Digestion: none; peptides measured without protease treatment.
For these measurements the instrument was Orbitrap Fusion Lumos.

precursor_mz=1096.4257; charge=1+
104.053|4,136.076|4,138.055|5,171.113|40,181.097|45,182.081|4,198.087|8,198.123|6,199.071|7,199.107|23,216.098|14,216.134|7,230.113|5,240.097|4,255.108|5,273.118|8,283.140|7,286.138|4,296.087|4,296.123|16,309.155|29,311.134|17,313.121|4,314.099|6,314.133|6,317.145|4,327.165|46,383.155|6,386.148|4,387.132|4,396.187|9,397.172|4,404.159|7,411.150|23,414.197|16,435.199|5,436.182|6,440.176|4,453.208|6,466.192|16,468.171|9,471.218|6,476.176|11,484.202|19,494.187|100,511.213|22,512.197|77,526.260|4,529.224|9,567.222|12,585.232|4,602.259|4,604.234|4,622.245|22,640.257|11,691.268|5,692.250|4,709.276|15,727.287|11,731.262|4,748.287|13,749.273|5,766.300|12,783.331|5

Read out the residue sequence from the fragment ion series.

Precursor m/z = 1096.4257, charge = 1+, neutral mass = 1095.418 Da.

Series: y; read from: C-terminus; start: water plus a proton (19.018):
y1 182.081: +163.063 = Y
y2 313.121: +131.040 = M
y? 585.232: +272.111 = unidentified residues
y? 783.331: +198.099 = a mass that would fit P + T
MH+ exceeds the last y ion by 313.09, corresponding to unidentified residues

b ladder, read from the N-terminal end, beginning with a proton (1.007):
b? 199.071: +198.064 = unidentified residues
b? 314.099: +115.028 = D
b? 411.150: +97.051 = P
b? 512.197: +101.047 = T
b? 640.257: +128.060 = Q
b? 727.287: +87.030 = S
Subtract the last b ion from the whole peptide (MH+, less water): 351.13 = unidentified residues

b 727.287 plus y 313.121 differs from the neutral mass plus two protons by 57.02 = G

The steps fix [198.064]DPTQSGMY, where a mass stands for residues that they leave open.

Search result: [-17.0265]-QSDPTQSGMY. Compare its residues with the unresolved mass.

- [-17.0265]-QS: calculated 198.064, observed 198.064
Calculated mass 1095.418 Da; observed 1095.418 Da.

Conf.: 99%
What each peak is:
* 182.081 = y1
* 313.121 = y2
* 585.232 = y5
* 783.331 = y7
* 199.071 = b2
* 314.099 = b3
* 411.150 = b4
* 512.197 = b5
* 640.257 = b6
* 727.287 = b7
* 567.222 = y5-H2O
* 494.187 = b5-H2O
* 622.245 = b6-H2O
* 709.276 = b7-H2O
* 766.300 = b8-H2O
* 383.155 = a4
* 484.202 = a5
* 255.108 = int(QSG-H2O)
* 273.118 = int(QSG)
* 296.123 = int(DPT-H2O)
* 309.155 = int(PTQ-H2O)
* 314.133 = int(DPT)
* 317.145 = int(TQS)
* 327.165 = int(PTQ)
* 404.159 = int(QSGM)
* 414.197 = int(PTQS)
* 471.218 = int(PTQSG)
* 602.259 = int(PTQSGM)
* 104.053 = immonium M
* 136.076 = immonium Y